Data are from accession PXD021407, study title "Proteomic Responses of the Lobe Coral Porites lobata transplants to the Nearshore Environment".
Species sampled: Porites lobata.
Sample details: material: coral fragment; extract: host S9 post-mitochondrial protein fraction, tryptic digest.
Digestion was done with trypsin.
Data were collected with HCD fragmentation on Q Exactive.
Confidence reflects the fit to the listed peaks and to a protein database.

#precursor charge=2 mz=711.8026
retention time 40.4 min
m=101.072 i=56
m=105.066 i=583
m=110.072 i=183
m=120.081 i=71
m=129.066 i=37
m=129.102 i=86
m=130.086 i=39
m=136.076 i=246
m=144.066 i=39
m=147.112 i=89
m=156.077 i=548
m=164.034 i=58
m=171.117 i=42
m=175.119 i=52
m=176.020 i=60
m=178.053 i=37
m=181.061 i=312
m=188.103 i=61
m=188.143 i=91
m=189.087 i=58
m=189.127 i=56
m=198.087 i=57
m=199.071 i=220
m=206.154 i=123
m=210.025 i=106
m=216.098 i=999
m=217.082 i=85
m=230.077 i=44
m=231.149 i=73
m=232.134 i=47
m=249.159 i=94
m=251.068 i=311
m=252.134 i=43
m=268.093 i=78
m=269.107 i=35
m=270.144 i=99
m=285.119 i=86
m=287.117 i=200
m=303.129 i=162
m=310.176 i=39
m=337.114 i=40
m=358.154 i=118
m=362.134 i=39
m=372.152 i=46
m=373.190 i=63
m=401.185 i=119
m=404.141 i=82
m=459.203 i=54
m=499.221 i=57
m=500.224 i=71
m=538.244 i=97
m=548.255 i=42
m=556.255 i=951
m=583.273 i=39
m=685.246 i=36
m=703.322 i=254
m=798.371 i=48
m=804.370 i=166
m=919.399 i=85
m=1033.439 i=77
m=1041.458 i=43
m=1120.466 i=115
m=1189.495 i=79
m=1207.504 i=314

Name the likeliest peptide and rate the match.
SQSSNDTFPTAMH
ID confidence: 0.99
Alternatives: nothing close

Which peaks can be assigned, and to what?
216.10 = b2, 556.26 = y5, 156.08 = y1, 1207.50 = y11, 703.32 = y6, 199.07 = b2-NH3, 287.12 = y2, 110.07 = Imm-H, 804.37 = y7, 303.13 = b3, 401.19 = int. PTAM, 358.15 = y3, 1120.47 = y10, 270.14 = int. PTA, 538.24 = y5-H2O, 285.12 = b3-H2O, 919.40 = y8, 217.08 = int. DT, 404.14 = int. SSND, 1189.50 = y11-H2O, 1033.44 = y9, 120.08 = Imm-F, 188.10 = a2, 189.09 = int. DT-CO, 198.09 = b2-H2O, 101.07 = Imm-Q, 459.20 = y4, 372.15 = b4-H2O, 230.08 = int. ND, 252.13 = int. PTA-H2O, 269.11 = y2-H2O

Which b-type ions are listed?
b2 and b3.

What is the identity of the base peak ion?
The signal at m/z 216.098 is annotated b2: the first 2 residues (SQ), charge 1+.

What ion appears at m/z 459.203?
The m/z 459.203 peak is y4, meaning the last 4 residues (TAMH), charge 1+.